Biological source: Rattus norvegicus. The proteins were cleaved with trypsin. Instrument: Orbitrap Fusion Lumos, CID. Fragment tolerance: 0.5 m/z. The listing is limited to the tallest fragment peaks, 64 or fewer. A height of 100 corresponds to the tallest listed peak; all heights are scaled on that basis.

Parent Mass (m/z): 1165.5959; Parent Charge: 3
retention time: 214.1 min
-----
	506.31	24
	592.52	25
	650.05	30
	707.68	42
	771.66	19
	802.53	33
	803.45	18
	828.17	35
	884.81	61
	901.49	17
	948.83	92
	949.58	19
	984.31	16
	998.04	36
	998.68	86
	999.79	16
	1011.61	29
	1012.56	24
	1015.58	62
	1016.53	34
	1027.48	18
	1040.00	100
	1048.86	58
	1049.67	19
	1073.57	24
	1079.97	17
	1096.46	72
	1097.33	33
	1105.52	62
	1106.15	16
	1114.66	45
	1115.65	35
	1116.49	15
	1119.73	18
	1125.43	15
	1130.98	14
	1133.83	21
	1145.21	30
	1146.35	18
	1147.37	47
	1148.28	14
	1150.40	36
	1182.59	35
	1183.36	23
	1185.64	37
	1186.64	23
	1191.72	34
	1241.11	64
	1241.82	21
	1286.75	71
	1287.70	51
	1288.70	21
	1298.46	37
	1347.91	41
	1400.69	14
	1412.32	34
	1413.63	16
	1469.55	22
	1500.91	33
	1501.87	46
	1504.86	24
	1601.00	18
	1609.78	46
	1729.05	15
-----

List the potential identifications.
1) (tmt)-LWRNPDGDDDQLIQVTITAVNVENAGQQR - near certain, 99%

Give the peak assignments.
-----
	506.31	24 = b(6)²⁺
	592.52	25 = b(8)²⁺
	650.05	30 = b(9)²⁺
	707.68	42 = b(10)²⁺
	771.66	19 = b(11)²⁺
	802.53	33 = y(7)
	803.45	18 = y(7) 13C
	828.17	35 = b(12)²⁺
	884.81	61 = b(13)²⁺
	901.49	17 = y(8)
	948.83	92 = b(14)²⁺
	949.58	19 = unassigned
	984.31	16 = unassigned
	998.04	36 = b(15)²⁺
	998.68	86 = unassigned
	999.79	16 = unassigned
	1011.61	29 = b(6)
	1012.56	24 = unassigned
	1015.58	62 = y(9)
	1016.53	34 = y(9) 13C
	1027.48	18 = unassigned
	1040.00	100 = unassigned
	1048.86	58 = b(16)²⁺
	1049.67	19 = unassigned
	1073.57	24 = unassigned
	1079.97	17 = unassigned
	1096.46	72 = unassigned
	1097.33	33 = unassigned
	1105.52	62 = b(17)²⁺
	1106.15	16 = unassigned
	1114.66	45 = y(10)
	1115.65	35 = y(10) 13C
	1116.49	15 = unassigned
	1119.73	18 = unassigned
	1125.43	15 = unassigned
	1130.98	14 = unassigned
	1133.83	21 = unassigned
	1145.21	30 = unassigned
	1146.35	18 = unassigned
	1147.37	47 = unassigned
	1148.28	14 = unassigned
	1150.40	36 = unassigned
	1182.59	35 = unassigned
	1183.36	23 = unassigned
	1185.64	37 = y(11)
	1186.64	23 = y(11) 13C
	1191.72	34 = unassigned
	1241.11	64 = b(20)²⁺
	1241.82	21 = unassigned
	1286.75	71 = y(12)
	1287.70	51 = y(12) 13C
	1288.70	21 = unassigned
	1298.46	37 = unassigned
	1347.91	41 = unassigned
	1400.69	14 = unassigned
	1412.32	34 = unassigned
	1413.63	16 = b(10)
	1469.55	22 = unassigned
	1500.91	33 = y(14)
	1501.87	46 = unassigned
	1504.86	24 = unassigned
	1601.00	18 = unassigned
	1609.78	46 = unassigned
	1729.05	15 = unassigned
-----

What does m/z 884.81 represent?
m/z 884.81 is b(13)²⁺: the first 13 residues (LWRNPDGDDDQLI), charge 2+.

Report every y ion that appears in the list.
y7, y8, y9, y10, y11, y12 and y14.